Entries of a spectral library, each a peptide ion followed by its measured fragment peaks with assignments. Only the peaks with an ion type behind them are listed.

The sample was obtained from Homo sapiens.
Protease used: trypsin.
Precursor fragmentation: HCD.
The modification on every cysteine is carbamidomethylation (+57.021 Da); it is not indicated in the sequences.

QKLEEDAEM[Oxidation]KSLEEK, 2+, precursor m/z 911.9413
[
239.150   100 b2-H2O
240.134   97 b2-NH3
129.102   95 y1-H2O
1502.728   52 y13-CH4SO
903.426   50 parent-NH3++
1389.638   42 y12-CH4SO
605.312   42 y5
902.939   41 parent-H2O++
1453.632   41 y12
258.145   40 y2-H2O
1260.600   36 y11-CH4SO
1566.712   36 y13
370.244   35 b3
387.187   33 y3-H2O
1195.557   31 y10
353.218   30 b3-NH3
405.198   29 y3
816.448   29 y7-CH4SO
276.155   27 y2
1324.605   27 y11
1080.529   26 y9
482.260   26 b4-NH3
879.943   24 parent-CH4SO++
733.412   22 y6
481.277   21 b4-H2O
1131.556   20 y10-CH4SO
518.282   20 y4
1306.587   20 y11-H2O
257.160   19 b2
147.113   19 y1
862.426   17 y7-H2O
]
Probability: 0.99